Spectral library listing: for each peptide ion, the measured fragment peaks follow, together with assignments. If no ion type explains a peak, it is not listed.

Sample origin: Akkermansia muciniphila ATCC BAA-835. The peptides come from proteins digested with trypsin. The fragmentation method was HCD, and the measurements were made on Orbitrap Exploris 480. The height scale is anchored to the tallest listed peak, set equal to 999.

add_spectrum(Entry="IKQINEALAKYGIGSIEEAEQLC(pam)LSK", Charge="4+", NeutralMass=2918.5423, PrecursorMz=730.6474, peaks=[(101.071, 169, "imm. Q"), (102.055, 879, "imm. E"), (129.102, 622, "y1-H2O"), (130.086, 117, "y1-NH3"), (136.076, 91, "imm. Y"), (147.113, 251, "y1"), (173.092, 102, "internal-EA-CO"), (201.087, 201, "internal-EA"), (215.138, 104, "internal-IE-CO"), (216.134, 90, "y2-H2O"), (234.145, 596, "y2"), (240.098, 75, "internal-EQ-H2O"), (241.082, 118, "internal-EE-H2O"), (242.187, 131, "b2"), (243.133, 82, "internal-IE"), (258.109, 69, "internal-EQ"), (259.092, 208, "internal-EE"), (260.143, 67, "internal-LC(pam)-CO"), (288.138, 67, "internal-LC(pam)"), (312.118, 90, "internal-EEA-H2O"), (329.144, 86, "internal-AEQ"), (330.130, 70, "internal-EEA"), (347.229, 340, "y3"), (370.245, 150, "b3"), (372.708, 70, "y6-H2O 2+"), (375.170, 63, "internal-C(pam)LS"), (399.231, 66, "b7 2+"), (483.332, 91, "b4"), (521.275, 999, "y4"), (634.359, 611, "y5"), (665.379, 62, "b12 2+"), (721.927, 115, "b13 2+"), (726.415, 145, "b6"), (744.412, 81, "y6-H2O"), (745.395, 238, "y6-NH3"), (750.432, 155, "b14 2+"), (762.419, 592, "y6"), (784.945, 396, "b15-H2O 2+"), (785.444, 418, "b15-NH3 2+"), (793.948, 654, "b15 2+"), (797.452, 271, "b7"), (841.488, 216, "b16-H2O 2+"), (850.490, 265, "b16 2+"), (850.989, 332, "b16 2+ isotope"), (858.457, 67, "b23 3+"), (873.454, 126, "y7-H2O"), (891.462, 715, "y7"), (906.000, 60, "b17-H2O 2+"), (906.503, 81, "b17-NH3 2+"), (910.540, 267, "b8"), (915.014, 376, "b17 2+"), (962.497, 528, "y8"), (979.532, 332, "b18 2+"), (981.571, 298, "b9"), (1006.546, 91, "b19-NH3 2+"), (1015.045, 137, "b19 2+"), (1079.582, 112, "b20 2+"), (1091.540, 342, "y9"), (1143.605, 104, "b21 2+"), (1220.580, 218, "y10")])
Assignment confidence: high, 90%

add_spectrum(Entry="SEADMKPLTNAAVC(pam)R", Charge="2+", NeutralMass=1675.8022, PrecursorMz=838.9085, peaks=[(104.053, 16, "imm. M"), (175.119, 24, "y1"), (189.087, 35, "a2"), (217.082, 113, "b2"), (260.142, 87, "internal-MK"), (288.119, 30, "b3"), (318.112, 12, "internal-ADM"), (349.167, 15, "y2"), (375.170, 16, "internal-DMK"), (385.135, 32, "b4-H2O"), (403.146, 278, "b4"), (446.207, 10, "internal-ADMK"), (448.233, 13, "y3"), (506.191, 25, "a5"), (508.273, 37, "y9 2+"), (516.173, 34, "b5-H2O"), (519.273, 20, "y4"), (534.185, 86, "b5"), (572.319, 68, "y10 2+"), (590.308, 19, "y5"), (637.839, 59, "y11 2+"), (644.272, 12, "b6-H2O"), (662.280, 19, "b6"), (695.345, 13, "y12 2+"), (704.354, 38, "y6"), (730.873, 40, "y13 2+"), (731.371, 41, "y13 2+ isotope"), (805.398, 58, "y7"), (829.907, 20, "parent-H2O 2+"), (830.401, 38, "parent-NH3 2+"), (918.478, 29, "y8"), (998.510, 20, "y9-NH3"), (1015.535, 999, "y9"), (1143.629, 79, "y10"), (1274.670, 21, "y11"), (1389.701, 11, "y12")])
Assignment confidence: high, 90%

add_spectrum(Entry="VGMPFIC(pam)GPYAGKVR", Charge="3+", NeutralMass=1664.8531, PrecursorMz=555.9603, peaks=[(104.053, 975, "imm. M"), (120.081, 311, "imm. F"), (129.102, 999, "a2"), (136.076, 231, "imm. Y"), (157.097, 175, "b2"), (175.119, 191, "y1"), (217.134, 475, "internal-PF-CO"), (245.129, 701, "internal-PF"), (274.188, 46, "y2"), (288.137, 83, "b3"), (358.213, 225, "internal-PFI"), (395.733, 93, "y7 2+"), (424.242, 105, "y8 2+"), (459.304, 266, "y4"), (460.246, 336, "y12 3+"), (460.583, 387, "y12 3+ isotope"), (504.266, 90, "a5"), (511.268, 397, "y9 2+"), (530.343, 257, "y5"), (532.257, 141, "b5"), (567.809, 318, "y10 2+"), (589.279, 134, "internal-PFIC(pam)G"), (641.343, 251, "y11 2+"), (689.869, 796, "y12 2+"), (693.408, 111, "y6"), (790.459, 302, "y7"), (847.481, 656, "y8"), (1021.522, 837, "y9"), (1134.606, 306, "y10"), (1281.672, 89, "y11")])
Assignment confidence: high, 90%